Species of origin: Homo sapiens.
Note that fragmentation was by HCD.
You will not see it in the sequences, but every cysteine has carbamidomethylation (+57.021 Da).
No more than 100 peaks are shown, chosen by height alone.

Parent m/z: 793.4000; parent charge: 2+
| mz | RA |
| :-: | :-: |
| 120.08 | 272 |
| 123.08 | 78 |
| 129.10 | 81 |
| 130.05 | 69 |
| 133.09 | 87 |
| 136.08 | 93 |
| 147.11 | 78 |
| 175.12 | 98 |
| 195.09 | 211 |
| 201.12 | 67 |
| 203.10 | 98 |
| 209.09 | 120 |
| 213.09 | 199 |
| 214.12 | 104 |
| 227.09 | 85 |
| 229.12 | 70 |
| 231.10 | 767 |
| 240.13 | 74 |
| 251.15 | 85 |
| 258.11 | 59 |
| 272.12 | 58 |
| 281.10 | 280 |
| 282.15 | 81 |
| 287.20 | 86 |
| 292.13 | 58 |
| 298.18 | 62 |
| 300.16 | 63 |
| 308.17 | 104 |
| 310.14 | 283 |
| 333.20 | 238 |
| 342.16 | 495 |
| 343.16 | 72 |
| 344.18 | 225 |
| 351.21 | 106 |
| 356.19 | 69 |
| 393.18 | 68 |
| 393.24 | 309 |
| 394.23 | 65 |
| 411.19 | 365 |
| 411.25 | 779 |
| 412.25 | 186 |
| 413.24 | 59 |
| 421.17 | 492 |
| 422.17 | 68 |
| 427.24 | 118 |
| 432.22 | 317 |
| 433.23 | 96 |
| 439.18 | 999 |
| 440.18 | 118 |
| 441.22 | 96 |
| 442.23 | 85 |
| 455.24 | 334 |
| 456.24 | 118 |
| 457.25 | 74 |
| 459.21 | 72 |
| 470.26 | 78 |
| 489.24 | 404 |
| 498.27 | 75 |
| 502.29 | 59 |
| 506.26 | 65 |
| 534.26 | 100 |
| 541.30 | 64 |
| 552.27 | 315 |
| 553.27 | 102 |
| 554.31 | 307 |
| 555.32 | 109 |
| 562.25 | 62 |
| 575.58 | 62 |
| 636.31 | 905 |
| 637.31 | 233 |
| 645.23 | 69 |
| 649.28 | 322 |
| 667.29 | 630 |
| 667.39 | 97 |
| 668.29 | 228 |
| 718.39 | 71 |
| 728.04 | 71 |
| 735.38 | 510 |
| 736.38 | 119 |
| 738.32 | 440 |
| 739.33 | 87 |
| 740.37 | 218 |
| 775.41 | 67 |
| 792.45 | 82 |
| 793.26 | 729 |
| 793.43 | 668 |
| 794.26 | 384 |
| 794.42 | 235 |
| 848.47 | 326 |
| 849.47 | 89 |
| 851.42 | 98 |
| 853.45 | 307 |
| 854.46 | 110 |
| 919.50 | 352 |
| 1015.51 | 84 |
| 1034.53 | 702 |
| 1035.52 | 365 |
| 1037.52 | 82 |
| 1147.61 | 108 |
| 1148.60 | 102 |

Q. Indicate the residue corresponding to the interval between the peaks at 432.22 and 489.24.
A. For a gap of 57.02, the match is glycine (G), with residue mass 57.02.

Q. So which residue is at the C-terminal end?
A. Residue: tyrosine (Y).

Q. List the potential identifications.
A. [Gln->pyro-Glu]-QPTELDALVFGHLY (prob. 99%)

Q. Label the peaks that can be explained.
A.
120.08,immonium F
136.08,immonium Y
195.09,int GH
201.12,int LD-28
203.10,int TE-28
209.09,b2
213.09,int TE-18
229.12,int LD
231.10,int TE
251.15,int HL
282.15,a3
292.13,b3-18
300.16,int LDA
308.17,int GHL
310.14,b3
342.16,int FGH
343.16,int FGH 13C
344.18,int TEL
411.19,a4
413.24,int LDAL
421.17,b4-18
422.17,b4-18 13C
432.22,y3
433.23,y3 13C
439.18,b4
440.18,b4 13C
441.22,int VFGH
455.24,int FGHL
456.24,int FGHL 13C
457.25,int FGHL 13C2
459.21,int TELD
489.24,y4
534.26,b5-18
552.27,b5
553.27,b5 13C
636.31,y5
649.28,b6-18
667.29,b6
668.29,b6 13C
735.38,y6
736.38,y6 13C
738.32,b7
848.47,y7
849.47,y7 13C
851.42,b8
919.50,y8
1034.53,y9
1035.52,y9 13C
1147.61,y10

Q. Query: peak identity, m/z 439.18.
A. Identity of m/z 439.18: b4 - the first 4 residues (QPTE), charge 1+.

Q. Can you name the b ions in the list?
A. b2, b3, b4, b5, b6, b7 and b8.